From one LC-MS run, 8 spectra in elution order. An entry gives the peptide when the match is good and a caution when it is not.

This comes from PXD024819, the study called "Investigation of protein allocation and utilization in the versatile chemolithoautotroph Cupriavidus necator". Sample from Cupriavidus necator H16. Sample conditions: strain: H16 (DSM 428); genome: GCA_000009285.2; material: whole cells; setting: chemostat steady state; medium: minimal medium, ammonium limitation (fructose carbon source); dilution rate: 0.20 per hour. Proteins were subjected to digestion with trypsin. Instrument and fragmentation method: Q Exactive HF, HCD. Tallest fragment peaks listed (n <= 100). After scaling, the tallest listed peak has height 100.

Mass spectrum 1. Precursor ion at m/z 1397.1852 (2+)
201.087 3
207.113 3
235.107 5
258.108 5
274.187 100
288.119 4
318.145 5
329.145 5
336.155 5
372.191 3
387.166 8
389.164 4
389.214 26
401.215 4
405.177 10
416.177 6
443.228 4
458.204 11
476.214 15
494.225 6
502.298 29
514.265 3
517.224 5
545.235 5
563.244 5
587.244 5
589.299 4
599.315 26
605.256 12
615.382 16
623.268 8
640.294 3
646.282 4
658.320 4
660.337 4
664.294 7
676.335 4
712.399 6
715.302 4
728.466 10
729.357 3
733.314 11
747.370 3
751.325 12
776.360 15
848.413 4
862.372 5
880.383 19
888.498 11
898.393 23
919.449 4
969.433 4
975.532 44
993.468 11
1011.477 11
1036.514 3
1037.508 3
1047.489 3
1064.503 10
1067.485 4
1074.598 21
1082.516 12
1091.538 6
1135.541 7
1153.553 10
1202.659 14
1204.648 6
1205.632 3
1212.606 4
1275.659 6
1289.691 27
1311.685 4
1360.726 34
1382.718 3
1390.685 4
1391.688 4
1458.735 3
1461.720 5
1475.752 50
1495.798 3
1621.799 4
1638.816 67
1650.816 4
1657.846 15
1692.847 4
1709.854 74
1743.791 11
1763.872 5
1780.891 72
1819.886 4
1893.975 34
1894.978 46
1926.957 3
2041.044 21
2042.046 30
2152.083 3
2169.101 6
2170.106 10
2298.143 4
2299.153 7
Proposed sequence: SFTSAEQFLAAYDASQVSC[+57.0215]LILDVR with an M+2 precursor
Estimated confidence: 99%
Molecular formula: C123H191N31O41S
Observed mass: 2792.356 Da (M+2 peak)
Peak annotations: 274.187: y2; 1709.854: y15; 1780.891: y16; 1638.816: y14; 1475.752: y13; 1894.978: y17 M+1; 975.532: y8; 1893.975: y17; 1360.726: y12; 2042.046: y18 M+1; 502.298: y4; 1289.691: y11; 389.214: y3; 898.393: b8; 2041.044: y18; 1074.598: y9; 880.383: b8-H2O; 615.382: y5; 476.214: b5-H2O; 1202.659: y10; 1082.516: b10; 751.325: b7; 605.256: b6-H2O; 993.468: b9-H2O; 733.314: b7-H2O; 1011.477: b9; 888.498: y7; 1064.503: b10-H2O; 2170.106: y19 M+1; 405.177: b4-H2O; 728.466: y6; 1153.553: b11; 623.268: b6; 1135.541: b11-H2O; 2299.153: y20 M+1; 2169.101: y19; 416.177: int. SAEQ; 494.225: b5; 1763.872: y16-NH3; 336.155: b3; 235.107: b2; 258.108: int. EQ; 329.145: int. AEQ; 318.145: b3-H2O; 288.119: int. SAE; 2298.143: y20; 389.164: int. TSAE; 1621.799: y14-NH3; 207.113: a2; 2152.083: y19-NH3; 1458.735: y13-NH3; 201.087: int. AE; 372.191: y3-NH3

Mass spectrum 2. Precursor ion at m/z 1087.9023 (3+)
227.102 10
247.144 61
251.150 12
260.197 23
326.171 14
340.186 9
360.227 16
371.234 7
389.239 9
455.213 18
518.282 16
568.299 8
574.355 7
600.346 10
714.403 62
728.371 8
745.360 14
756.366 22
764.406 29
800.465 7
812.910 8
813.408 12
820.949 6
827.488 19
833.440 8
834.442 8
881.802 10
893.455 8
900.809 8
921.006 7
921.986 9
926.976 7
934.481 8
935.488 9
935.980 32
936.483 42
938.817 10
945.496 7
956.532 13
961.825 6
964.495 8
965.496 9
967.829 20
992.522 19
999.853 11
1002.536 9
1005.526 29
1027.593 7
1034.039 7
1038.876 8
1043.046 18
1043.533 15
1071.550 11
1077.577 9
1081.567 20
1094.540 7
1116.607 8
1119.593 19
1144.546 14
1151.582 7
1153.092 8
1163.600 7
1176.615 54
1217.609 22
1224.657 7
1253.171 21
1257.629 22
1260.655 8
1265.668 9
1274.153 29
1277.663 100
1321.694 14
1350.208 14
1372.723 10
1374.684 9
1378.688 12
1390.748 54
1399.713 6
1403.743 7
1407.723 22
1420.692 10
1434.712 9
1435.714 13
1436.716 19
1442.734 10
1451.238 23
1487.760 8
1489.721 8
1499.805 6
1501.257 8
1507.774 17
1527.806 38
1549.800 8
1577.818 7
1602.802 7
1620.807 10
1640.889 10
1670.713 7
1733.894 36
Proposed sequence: FVLSN[+0.9840]GHGSMLIYSLLHLTGYELPVEELK with an M+1 precursor
Estimated confidence: 90%
Molecular formula: C151H234N34O44S
Observed mass: 3260.685 Da (M+1 peak)
Peak annotations: 1277.663: y11; 714.403: y6; 247.144: b2; 1390.748: y12; 1176.615: y10; 936.483: b17 2+ M+1; 1527.806: y13; 1733.894: b16; 935.980: b17 2+; 764.406: y13 2+; 1274.153: b23 2+; 1005.526: y27 3+; 1451.238: y26 2+; 260.197: y2; 1257.629: b12; 1217.609: b22 2+; 756.366: b7; 1407.723: y25 2+; 1253.171: y22 2+; 1081.567: precursor-H2O 3+; 967.829: y26 3+; 827.488: y7; 992.522: b18 2+; 1119.593: y9; 1043.046: b19 2+; 455.213: int. PVEE; 1507.774: y27 2+; 360.227: b3; 518.282: y4; 745.360: b14-H2O 2+; 1144.546: b11; 1350.208: y24 2+; 1321.694: y23 2+; 326.171: int. PVE; 956.532: y8; 251.150: int. LH; 1071.550: b20 2+; 1620.807: b15; 1640.889: y14; 1442.734: y26-NH3 2+; 1420.692: b13; 1002.536: y17 2+; 340.186: int. ELP; 389.239: y3; 728.371: a7; 1501.257: b27 2+; 1153.092: b21 2+; 1489.721: b14-H2O; 568.299: int. PVEEL; 1602.802: b15-H2O; 1034.039: b19-H2O 2+; 921.006: y16 2+; 1224.657: y21 2+; 926.976: b17-H2O 2+; 820.949: y14 2+

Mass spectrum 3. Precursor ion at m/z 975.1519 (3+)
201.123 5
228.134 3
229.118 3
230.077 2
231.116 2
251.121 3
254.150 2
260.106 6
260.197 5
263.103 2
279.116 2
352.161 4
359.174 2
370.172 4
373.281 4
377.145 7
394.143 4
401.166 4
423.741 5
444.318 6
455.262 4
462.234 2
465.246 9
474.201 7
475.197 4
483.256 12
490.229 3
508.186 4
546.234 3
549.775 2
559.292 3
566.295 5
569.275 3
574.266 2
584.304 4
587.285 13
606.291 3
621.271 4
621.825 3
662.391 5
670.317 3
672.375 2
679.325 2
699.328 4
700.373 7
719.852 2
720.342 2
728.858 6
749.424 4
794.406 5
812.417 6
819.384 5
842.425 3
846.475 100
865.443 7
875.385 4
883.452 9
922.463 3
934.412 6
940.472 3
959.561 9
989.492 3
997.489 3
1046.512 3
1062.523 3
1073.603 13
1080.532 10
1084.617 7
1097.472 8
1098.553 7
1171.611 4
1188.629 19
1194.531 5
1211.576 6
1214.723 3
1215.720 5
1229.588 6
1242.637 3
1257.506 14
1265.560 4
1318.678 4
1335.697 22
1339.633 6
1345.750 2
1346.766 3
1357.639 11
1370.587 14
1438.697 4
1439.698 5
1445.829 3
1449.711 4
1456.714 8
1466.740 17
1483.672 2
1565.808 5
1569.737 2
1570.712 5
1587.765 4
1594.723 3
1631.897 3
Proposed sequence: GSGPALTDLAGGTMQVMFDNLPSSMALIK with an M+1 precursor
Estimated confidence: 99%
Molecular formula: C126H208N32O41S3
Observed mass: 2922.434 Da (M+1 peak)
Peak annotations: 846.475: y8; 1335.697: y12; 1188.629: y11; 1466.740: y13; 587.285: int. PSSMAL; 1073.603: y10; 483.256: b6; 1357.639: b15; 1080.532: b13-H2O; 883.452: b10; 465.246: b6-H2O; 959.561: y9; 1456.714: b16; 377.145: int. FDN; 1098.553: b13; 865.443: b10-H2O; 474.201: int. PSSMA; 1211.576: b14-H2O; 1339.633: b15-H2O; 444.318: y4; 1229.588: b14; 812.417: b9; 260.106: int. MQ; 1565.808: y14; 1570.712: b17-NH3; 260.197: y2; 423.741: y8 2+; 1439.698: b16-H2O M+1; 201.123: int. DL-CO; 794.406: b9-H2O; 662.391: y6; 566.295: b7-H2O; 1438.697: b16-H2O; 749.424: y7; 1449.711: y13-NH3; 373.281: y3; 370.172: b5; 1318.678: y12-NH3; 455.262: a6; 352.161: b5-H2O; 394.143: int. MFD; 1587.765: b17; 508.186: int. MFDN; 584.304: b7; 699.328: b8; 1171.611: y11-NH3; 229.118: int. DL; 490.229: int. FDNL; 997.489: b12; 940.472: b11; 922.463: b11-H2O; 251.121: int. MF-CO; 228.134: int. QV; 230.077: int. DN; 279.116: int. MF; 263.103: int. FD; 231.116: int. VM; 1569.737: b17-H2O; 359.174: int. MQV

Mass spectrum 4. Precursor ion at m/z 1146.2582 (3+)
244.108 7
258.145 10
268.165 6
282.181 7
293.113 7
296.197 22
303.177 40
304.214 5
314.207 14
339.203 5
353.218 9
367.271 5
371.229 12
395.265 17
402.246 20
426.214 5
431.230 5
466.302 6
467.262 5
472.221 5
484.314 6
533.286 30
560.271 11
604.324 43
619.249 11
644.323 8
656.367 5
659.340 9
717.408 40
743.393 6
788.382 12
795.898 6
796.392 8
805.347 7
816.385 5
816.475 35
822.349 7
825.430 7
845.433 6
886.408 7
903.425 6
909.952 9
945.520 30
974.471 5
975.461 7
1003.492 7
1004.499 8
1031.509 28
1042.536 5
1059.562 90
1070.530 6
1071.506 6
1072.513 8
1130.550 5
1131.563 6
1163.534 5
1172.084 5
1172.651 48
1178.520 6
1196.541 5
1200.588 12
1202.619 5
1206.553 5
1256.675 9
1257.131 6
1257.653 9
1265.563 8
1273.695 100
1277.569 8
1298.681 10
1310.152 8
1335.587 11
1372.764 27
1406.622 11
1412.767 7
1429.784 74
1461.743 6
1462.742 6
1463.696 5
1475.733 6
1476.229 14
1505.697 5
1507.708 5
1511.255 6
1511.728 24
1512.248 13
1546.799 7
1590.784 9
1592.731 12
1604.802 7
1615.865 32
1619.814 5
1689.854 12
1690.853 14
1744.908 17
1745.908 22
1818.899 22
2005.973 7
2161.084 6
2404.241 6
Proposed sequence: LLSVAGDC[+57.0215]SKPGIYEVEWGVTLNEVLAMVGAR with an M+3 precursor
Estimated confidence: 99%
Molecular formula: C152H245N39O47S2
Observed mass: 3435.753 Da (M+3 peak)
Peak annotations: 1273.695: y12; 1059.562: y10; 1429.784: y14; 1172.651: y11; 604.324: y6; 717.408: y7; 303.177: y3; 816.475: y8; 1615.865: y15; 533.286: y5; 945.520: y9; 1372.764: y13; 1818.899: b17; 1745.908: y16 M+1; 296.197: b3-H2O; 402.246: y4; 1744.908: y16; 395.265: b4-H2O; 1690.853: b16 M+1; 1476.229: y27 2+ M+1; 314.207: b3; 371.229: int. LSVA; 1689.854: b16; 560.271: int. PGIYE; 258.145: int. SVA; 1298.681: b13; 659.340: int. PGIYEV; 1257.653: y23-NH3 2+; 1256.675: y12-NH3; 909.952: b17 2+; 1590.784: b15; 1412.767: y14-NH3; 244.108: int. WG; 293.113: int. YE; 1462.742: b14 M+1; 1131.563: b21 2+; 845.433: b16 2+; 1475.733: y27 2+; 484.314: b5; 795.898: b15 2+; 268.165: int. PGI; 1461.743: b14; 2161.084: b20; 466.302: b5-H2O; 903.425: b9; 1511.255: y28 2+; 472.221: int. VEWG; 656.367: b7; 1042.536: y10-NH3; 431.230: int. PGIY

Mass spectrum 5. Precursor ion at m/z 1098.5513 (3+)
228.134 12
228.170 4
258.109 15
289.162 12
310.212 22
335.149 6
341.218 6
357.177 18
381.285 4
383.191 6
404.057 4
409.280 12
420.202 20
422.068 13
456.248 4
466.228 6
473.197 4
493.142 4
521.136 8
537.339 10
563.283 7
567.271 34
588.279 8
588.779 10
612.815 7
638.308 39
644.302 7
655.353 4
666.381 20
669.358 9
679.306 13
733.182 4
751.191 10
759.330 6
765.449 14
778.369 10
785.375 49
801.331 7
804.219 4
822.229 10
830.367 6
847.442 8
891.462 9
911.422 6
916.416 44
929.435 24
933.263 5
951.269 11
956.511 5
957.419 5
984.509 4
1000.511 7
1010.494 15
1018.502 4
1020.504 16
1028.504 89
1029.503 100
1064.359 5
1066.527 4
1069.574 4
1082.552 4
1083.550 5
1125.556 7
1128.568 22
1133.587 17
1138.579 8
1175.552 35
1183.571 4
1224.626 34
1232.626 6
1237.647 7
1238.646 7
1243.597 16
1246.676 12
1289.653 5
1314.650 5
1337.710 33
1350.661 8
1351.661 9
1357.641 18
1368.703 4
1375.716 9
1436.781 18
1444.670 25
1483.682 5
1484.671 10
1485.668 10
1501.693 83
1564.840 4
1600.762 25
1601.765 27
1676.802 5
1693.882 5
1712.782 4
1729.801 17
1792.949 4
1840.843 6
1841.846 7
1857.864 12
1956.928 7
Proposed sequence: VKWDDN[+0.9840]GLVPVIVQEVGSNDVLMFAFMNR
Estimated confidence: 98%
Molecular formula: C148H229N37O44S2
Observed mass: 3292.632 Da
Peak annotations: 1029.503: y8; 1028.504: b9; 1501.693: y13; 785.375: y6; 916.416: y7; 638.308: y5; 567.271: y4; 1224.626: b11; 1337.710: b12; 1601.765: y14 M+1; 1600.762: y14; 1444.670: y12; 929.435: b8; 1128.568: y9; 310.212: int. LVP; 420.202: y3; 666.381: int. PVIVQE; 1436.781: b13; 1357.641: y11; 357.177: int. VQE; 1729.801: y15; 1243.597: y10; 1010.494: b9-H2O; 258.109: int. QE; 409.280: int. LVPV; 1857.864: y16; 228.134: int. VQ; 289.162: y2; 537.339: int. PVIVQ; 1485.668: y13-NH3 M+1; 1484.671: y13-NH3; 669.358: b12 2+; 847.442: b15 2+; 563.283: b10 2+; 1125.556: b10; 1841.846: y16-NH3 M+1; 1956.928: y17; 612.815: b11 2+; 644.302: b5; 1000.511: a9; 911.422: b8-H2O; 759.330: b6; 1840.843: y16-NH3; 341.218: int. IVQ; 1483.682: y13-H2O; 1693.882: b15; 1712.782: y15-NH3; 228.170: b2; 1564.840: b14; 1792.949: b16; 456.248: int. VQEV

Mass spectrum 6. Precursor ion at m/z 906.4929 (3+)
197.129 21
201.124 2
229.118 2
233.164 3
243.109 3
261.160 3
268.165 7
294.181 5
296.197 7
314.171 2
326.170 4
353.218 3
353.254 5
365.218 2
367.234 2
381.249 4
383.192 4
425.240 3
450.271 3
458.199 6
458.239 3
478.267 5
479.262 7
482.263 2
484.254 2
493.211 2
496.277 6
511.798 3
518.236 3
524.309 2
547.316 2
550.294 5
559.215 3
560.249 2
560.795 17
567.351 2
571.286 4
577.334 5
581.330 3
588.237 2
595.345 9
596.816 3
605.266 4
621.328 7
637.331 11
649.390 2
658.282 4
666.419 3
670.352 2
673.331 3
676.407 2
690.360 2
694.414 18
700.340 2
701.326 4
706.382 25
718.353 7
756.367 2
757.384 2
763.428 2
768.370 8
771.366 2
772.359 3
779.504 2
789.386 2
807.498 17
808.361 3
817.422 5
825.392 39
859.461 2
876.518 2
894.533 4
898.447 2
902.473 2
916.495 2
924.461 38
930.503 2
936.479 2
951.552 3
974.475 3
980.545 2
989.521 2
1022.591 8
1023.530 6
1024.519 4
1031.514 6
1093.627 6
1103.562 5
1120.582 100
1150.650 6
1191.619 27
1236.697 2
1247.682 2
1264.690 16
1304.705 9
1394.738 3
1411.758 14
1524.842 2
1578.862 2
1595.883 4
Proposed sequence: LGPIDVVISGAAGNFLAPVVGMSANAFK with an M+2 precursor
Estimated confidence: 99%
Molecular formula: C124H199N31O35S
Observed mass: 2716.457 Da (M+2 peak)
Peak annotations: 1120.582: y11; 825.392: y8; 924.461: y9; 1191.619: y12; 197.129: int. PV; 694.414: b7; 560.795: y11 2+; 807.498: b8; 1264.690: b14; 1411.758: b15; 637.331: y6; 1304.705: y13; 595.345: b6; 1022.591: b11; 768.370: y7; 296.197: int. PVV; 479.262: y4; 268.165: b3; 496.277: b5; 1023.530: y10; 1093.627: b12; 1150.650: b13; 1103.562: y11-NH3; 478.267: b5-H2O; 577.334: b6-H2O; 550.294: y5; 294.181: y2; 353.254: a4; 383.192: int. GPID; 326.170: int. PID; 1595.883: b17; 381.249: b4; 894.533: b9; 666.419: a7; 261.160: int. FL; 951.552: b10; 243.109: int. AGN; 1394.738: b15-NH3; 808.361: y8-NH3; 353.218: int. PVVG; 425.240: int. PIDV; 233.164: int. FL-CO; 201.124: int. IS; 365.218: y3; 1524.842: b16; 1578.862: b17-NH3; 1236.697: a14; 229.118: int. ID; 314.171: int. DVV; 524.309: int. PIDVV; 876.518: b9-H2O; 367.234: int. APVV; 779.504: a8; 902.473: y19-H2O 2+; 676.407: b7-H2O; 567.351: a6

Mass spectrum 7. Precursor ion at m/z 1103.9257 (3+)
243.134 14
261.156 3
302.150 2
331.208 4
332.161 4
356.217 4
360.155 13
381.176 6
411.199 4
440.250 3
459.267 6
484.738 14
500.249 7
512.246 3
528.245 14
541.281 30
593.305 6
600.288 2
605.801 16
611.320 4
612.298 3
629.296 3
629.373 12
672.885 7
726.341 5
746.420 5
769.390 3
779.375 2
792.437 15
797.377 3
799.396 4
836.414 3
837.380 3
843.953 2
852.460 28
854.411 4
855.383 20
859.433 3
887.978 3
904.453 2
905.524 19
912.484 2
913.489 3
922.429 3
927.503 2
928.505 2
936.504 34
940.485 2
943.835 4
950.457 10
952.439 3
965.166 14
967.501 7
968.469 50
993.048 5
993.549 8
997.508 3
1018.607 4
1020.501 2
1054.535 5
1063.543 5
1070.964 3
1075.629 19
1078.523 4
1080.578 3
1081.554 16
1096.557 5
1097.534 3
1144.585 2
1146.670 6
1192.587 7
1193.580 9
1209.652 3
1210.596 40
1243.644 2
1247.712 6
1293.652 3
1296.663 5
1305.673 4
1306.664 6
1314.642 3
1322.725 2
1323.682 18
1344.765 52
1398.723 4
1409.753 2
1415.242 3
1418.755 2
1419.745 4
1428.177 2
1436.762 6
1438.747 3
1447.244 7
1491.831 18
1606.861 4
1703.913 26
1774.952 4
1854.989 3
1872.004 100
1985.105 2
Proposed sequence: NPQATVDELIELIPAPDFPTAGIIYGIQGVR with an M+2 precursor
Estimated confidence: 95%
Other contenders: PNQATVDELIELIPAPDFPTAGIIYGIQGVR with an M+2 precursor (prob. 5%)
These differ by one swap of neighbours.
Molecular formula: C151H239N37O46
Observed mass: 3308.755 Da (M+2 peak)
Peak annotations for the first candidate: 1872.004: y18; 1344.765: y13; 968.469: b9; 1210.596: b11; 936.504: y18 2+; 852.460: y16 2+; 1703.913: y16; 855.383: b8; 1075.629: y10; 905.524: y8; 1323.682: b12; 1491.831: y14; 1081.554: b10; 792.437: y7; 528.245: int. PAPDF; 243.134: int. EL; 360.155: int. PDF; 629.373: y6; 950.457: b9-H2O; 1193.580: b11-NH3; 993.549: y19 2+ M+1; 672.885: y13 2+; 1192.587: b11-H2O; 381.176: int. PAPD; 593.305: b6-H2O; 1436.762: b13; 1146.670: y11; 1306.664: b12-NH3; 1247.712: y12; 459.267: y4; 726.341: b7; 746.420: y14 2+; 1063.543: b10-H2O; 993.048: y19 2+; 331.208: y3; 1018.607: y9; 1774.952: y17; 356.217: int. ELI; 1419.745: b13-NH3; 1305.673: b12-H2O; 411.199: b4; 1606.861: y15; 611.320: b6; 612.298: int. PQATVD; 512.246: b5; 887.978: y17 2+; 1854.989: y18-NH3; 837.380: b8-H2O; 629.296: int. PDFPTA; 440.250: int. PTAGI; 1418.755: b13-H2O; 927.503: y18-H2O 2+; 843.953: y16-NH3 2+

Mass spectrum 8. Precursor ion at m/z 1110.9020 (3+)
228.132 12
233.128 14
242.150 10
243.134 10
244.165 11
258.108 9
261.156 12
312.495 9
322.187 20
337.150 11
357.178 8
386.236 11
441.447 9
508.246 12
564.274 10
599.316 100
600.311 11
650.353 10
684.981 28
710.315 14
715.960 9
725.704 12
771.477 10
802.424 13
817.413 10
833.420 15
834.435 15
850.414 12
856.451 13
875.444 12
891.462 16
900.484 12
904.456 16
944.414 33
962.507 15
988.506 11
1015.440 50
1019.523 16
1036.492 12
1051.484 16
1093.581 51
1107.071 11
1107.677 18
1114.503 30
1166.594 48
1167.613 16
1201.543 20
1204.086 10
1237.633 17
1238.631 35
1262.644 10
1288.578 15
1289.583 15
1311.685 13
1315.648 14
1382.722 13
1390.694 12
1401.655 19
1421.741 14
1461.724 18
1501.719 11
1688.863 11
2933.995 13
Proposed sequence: LSAQGIDTLLMVGIASTGVVLSSVAYASDADFR with an M+3 precursor
Estimated confidence: 55%
Other contenders: LSAQ[+0.9840]GIDTLLMVGIASTGVVLSSVAYASDADFR with an M+2 precursor (prob. 35%)
Either deamidation, or the instrument picked a heavier isotope.
Observed mass: 3329.684 Da (M+3 peak)
Peak annotations for the first candidate: 1015.440: y9; 944.414: y8; 1114.503: y10; 322.187: y2; 1201.543: y11; 1401.655: y13; 1019.523: y30 3+; 1289.583: y12 M+1; 1288.578: y12; 710.315: y6; 508.246: y4; 244.165: a3; 1262.644: y25-H2O 2+; 242.150: int. GIA